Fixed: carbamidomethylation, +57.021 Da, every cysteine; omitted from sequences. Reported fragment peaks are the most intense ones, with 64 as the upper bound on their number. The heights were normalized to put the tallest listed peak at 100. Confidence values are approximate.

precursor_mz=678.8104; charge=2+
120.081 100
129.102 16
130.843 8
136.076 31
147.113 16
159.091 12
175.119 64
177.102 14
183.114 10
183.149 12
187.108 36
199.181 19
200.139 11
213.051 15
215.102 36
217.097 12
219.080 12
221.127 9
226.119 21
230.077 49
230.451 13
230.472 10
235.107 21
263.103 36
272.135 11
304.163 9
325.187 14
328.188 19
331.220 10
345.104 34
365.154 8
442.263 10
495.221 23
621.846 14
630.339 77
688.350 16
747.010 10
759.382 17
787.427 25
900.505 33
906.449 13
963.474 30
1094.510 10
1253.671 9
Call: FDMGFEPQVMR (0.99)
PTMs: none
Precursor error: +4.4 ppm
Explained intensity: 39%
Cleavages seen: 6 of 10
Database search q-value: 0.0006
Protein's organism: Homo sapiens
Measured neutral mass: 1355.606 Da
Annotated peaks:
120.081: immonium F
175.119: y_1
235.107: a_2
263.103: b_2
325.187: int. PQV
630.339: y_5
759.382: y_6
906.449: y_7
963.474: y_8
1094.510: y_9

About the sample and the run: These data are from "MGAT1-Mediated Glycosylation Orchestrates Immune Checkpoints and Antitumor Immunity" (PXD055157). organism=Homo sapiens. Sample details: strain: MDA-MB-468; material: cell lysate; extract: anti-Flag immunopurification, on-bead digest. The digestion used trypsin. Fragmentation was carried out by HCD, with Q Exactive Plus as the instrument.